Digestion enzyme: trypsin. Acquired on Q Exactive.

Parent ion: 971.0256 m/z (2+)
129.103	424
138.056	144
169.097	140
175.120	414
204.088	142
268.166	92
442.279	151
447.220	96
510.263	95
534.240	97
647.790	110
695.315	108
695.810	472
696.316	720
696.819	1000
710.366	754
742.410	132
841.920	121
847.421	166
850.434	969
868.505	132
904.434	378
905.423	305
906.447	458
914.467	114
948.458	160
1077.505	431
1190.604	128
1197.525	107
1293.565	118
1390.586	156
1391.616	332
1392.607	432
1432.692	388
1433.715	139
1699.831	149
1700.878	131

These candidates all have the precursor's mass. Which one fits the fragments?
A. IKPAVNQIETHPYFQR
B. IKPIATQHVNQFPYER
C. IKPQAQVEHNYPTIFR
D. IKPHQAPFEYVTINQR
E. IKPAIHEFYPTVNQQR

IKPAVNQIETHPYFQR (A). Number of matched b and y ions: 10 for A, 4 for B, 4 for C, 4 for D and 4 for E.

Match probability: 0.99
Explained peaks: 175.120 y1, 710.366 y5, 847.421 y6, 948.458 y7, 1077.505 y8, 1190.604 y9, 1432.692 y11, 1699.831 y14, 850.434 y14²⁺, 914.467 y15²⁺, 841.920 y14-NH3²⁺, 268.166 int(PAV), 510.263 int(PAVNQ)